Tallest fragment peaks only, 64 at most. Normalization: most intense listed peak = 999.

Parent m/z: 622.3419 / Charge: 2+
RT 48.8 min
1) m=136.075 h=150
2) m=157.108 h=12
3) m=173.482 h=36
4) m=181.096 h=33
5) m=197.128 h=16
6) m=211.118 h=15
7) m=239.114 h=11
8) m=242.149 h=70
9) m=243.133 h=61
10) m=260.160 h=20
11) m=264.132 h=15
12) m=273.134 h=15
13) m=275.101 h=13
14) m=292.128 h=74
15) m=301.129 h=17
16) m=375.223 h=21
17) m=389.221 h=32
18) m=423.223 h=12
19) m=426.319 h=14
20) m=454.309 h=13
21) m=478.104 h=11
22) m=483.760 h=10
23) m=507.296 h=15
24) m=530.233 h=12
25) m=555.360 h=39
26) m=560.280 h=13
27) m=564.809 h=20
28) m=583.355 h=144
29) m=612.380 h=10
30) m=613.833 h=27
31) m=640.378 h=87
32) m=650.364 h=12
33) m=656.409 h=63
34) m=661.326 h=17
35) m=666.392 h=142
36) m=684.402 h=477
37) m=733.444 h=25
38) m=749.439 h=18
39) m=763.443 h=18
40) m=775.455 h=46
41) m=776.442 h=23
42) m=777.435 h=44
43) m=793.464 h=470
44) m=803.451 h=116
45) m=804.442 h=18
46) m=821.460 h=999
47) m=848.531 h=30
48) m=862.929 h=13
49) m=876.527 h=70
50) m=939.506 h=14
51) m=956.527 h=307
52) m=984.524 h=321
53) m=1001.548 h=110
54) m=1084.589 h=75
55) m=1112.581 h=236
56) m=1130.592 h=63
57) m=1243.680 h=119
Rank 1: RLLAETHYQL, probability 99%
Modified residues: none
Chemical formula: C56H90N16O16
Backbone bonds with an ion: 6 of 9
From protein: Nuclear autoantigenic sperm protein (NASP, P49321)
Organism: Homo sapiens
Precursor neutral mass: 1242.669 Da
Order not shown by the fragments: R1-A4
Identified fragments:
1) m=136.075 h=150 (immonium Y)
2) m=157.108 h=12 (?)
3) m=173.482 h=36 (?)
4) m=181.096 h=33 (?)
5) m=197.128 h=16 (?)
6) m=211.118 h=15 (int. TH-CO)
7) m=239.114 h=11 (int. TH)
8) m=242.149 h=70 (y2-H2O+)
9) m=243.133 h=61 (y2-NH3+)
10) m=260.160 h=20 (y2+)
11) m=264.132 h=15 (int. YQ-CO)
12) m=273.134 h=15 (int. HY-CO)
13) m=275.101 h=13 (?)
14) m=292.128 h=74 (int. YQ)
15) m=301.129 h=17 (int. HY)
16) m=375.223 h=21 (?)
17) m=389.221 h=32 (?)
18) m=423.223 h=12 (y3+)
19) m=426.319 h=14 (a4+)
20) m=454.309 h=13 (b4+)
21) m=478.104 h=11 (?)
22) m=483.760 h=10 (b8-H2O++)
23) m=507.296 h=15 (?)
24) m=530.233 h=12 (int. THYQ)
25) m=555.360 h=39 (a5+)
26) m=560.280 h=13 (y4+)
27) m=564.809 h=20 (?)
28) m=583.355 h=144 (b5+)
29) m=612.380 h=10 (?)
30) m=613.833 h=27 (p-NH3++)
31) m=640.378 h=87 (?)
32) m=650.364 h=12 (?)
33) m=656.409 h=63 (a6+)
34) m=661.326 h=17 (y5+)
35) m=666.392 h=142 (b6-H2O+)
36) m=684.402 h=477 (b6+)
37) m=733.444 h=25 (?)
38) m=749.439 h=18 (?)
39) m=763.443 h=18 (?)
40) m=775.455 h=46 (?)
41) m=776.442 h=23 (?)
42) m=777.435 h=44 (?)
43) m=793.464 h=470 (a7+)
44) m=803.451 h=116 (b7-H2O+)
45) m=804.442 h=18 (?)
46) m=821.460 h=999 (b7+)
47) m=848.531 h=30 (?)
48) m=862.929 h=13 (?)
49) m=876.527 h=70 (?)
50) m=939.506 h=14 (?)
51) m=956.527 h=307 (a8+)
52) m=984.524 h=321 (b8+)
53) m=1001.548 h=110 (?)
54) m=1084.589 h=75 (a9+)
55) m=1112.581 h=236 (b9+)
56) m=1130.592 h=63 (?)
57) m=1243.680 h=119 (p+)

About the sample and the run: The sample was sourced from Homo sapiens. The sample: run type: fraction series; strain: SK-N-MC expressing HLA-A*02:01; material: cells; health: Ewing sarcoma; treatment: untreated; extract: HLA class I peptides (bb7.2 immunoprecipitation); fraction: 10. No protease digestion was performed before the peptides were measured. Source instrument: Orbitrap Fusion.